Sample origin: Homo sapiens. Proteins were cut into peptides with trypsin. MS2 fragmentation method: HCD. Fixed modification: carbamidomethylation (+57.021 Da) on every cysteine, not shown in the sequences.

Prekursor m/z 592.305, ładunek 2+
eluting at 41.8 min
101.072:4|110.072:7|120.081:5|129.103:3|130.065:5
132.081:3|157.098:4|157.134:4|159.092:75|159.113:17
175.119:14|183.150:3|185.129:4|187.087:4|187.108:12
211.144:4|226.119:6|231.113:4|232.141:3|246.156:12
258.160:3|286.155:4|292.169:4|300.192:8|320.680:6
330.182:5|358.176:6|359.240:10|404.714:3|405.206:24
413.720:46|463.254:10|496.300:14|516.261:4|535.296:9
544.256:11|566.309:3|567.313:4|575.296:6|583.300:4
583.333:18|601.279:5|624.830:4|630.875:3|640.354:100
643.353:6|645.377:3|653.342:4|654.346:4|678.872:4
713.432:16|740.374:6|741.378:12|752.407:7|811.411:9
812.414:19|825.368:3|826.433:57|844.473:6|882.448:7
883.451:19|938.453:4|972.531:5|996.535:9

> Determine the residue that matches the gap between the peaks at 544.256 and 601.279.
Difference 57.023, in line with glycine (G) (residue mass 57.021).

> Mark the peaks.
640.354 y(6); 159.092 immonium W; 826.433 y(7); 413.720 y(7)^2; 405.206 y(7)-NH3^2; 583.333 y(5); 175.119 y(1); 496.300 y(4); 246.156 y(2); 544.256 b(4); 359.240 y(3); 463.254 y(8)^2; 110.072 immonium H; 320.680 y(6)^2; 358.176 b(3); 330.182 a(3); 601.279 b(5); 120.081 immonium F; 101.072 immonium Q; 185.129 internal-LA; 286.155 internal-VW; 583.300 precursor-H2O^2; 938.453 b(8); 157.134 internal-LA-CO; 231.113 a(2); 516.261 a(4); 292.169 y(5)^2; 404.714 y(7)-H2O^2; 825.368 b(7); 258.160 internal-VW-CO; 566.309 y(5)-NH3

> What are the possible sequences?
(pyro)-QFVWGSHLAR (prob. 99%)

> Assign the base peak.
m/z 640.354 represents y(6), namely the last 6 residues (GSHLAR), charge 1+.

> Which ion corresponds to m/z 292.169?
The annotation at m/z 292.169 is y(5)^2, which stands for the last 5 residues (SHLAR), charge 2+.